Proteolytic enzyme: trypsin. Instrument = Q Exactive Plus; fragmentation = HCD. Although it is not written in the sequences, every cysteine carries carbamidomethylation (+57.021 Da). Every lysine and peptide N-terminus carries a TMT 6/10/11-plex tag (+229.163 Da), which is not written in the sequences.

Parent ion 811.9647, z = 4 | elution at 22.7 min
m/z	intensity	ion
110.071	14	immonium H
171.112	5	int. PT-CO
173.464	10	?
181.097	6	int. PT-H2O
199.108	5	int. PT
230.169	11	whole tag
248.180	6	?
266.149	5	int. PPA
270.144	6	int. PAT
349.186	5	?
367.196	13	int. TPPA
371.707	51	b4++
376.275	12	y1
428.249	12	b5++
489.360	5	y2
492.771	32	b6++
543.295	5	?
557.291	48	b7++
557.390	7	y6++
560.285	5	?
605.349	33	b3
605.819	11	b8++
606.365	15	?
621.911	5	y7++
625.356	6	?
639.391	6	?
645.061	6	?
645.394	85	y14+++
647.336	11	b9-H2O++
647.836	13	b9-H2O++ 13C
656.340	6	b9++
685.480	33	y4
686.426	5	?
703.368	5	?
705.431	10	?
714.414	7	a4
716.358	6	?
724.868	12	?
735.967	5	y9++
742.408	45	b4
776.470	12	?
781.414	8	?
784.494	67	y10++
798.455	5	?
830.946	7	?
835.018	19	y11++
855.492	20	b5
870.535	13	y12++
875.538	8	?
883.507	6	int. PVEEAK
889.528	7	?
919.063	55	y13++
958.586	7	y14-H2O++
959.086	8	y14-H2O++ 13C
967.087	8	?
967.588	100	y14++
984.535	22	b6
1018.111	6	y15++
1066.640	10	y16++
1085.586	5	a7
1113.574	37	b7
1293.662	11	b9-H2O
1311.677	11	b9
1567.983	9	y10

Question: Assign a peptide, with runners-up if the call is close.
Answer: FVEHIEEPTPPATPVEEAKPVLK (firm, 99%)

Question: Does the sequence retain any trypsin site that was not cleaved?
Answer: No site was missed.

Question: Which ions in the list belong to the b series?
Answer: b3, b4, b5, b6, b7, b8 and b9.

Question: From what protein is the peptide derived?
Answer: Delta(24(24(1)))-sterol reductase (CTHT_0066940, G0SGN2, Chaetomium thermophilum), residues 76 to 98.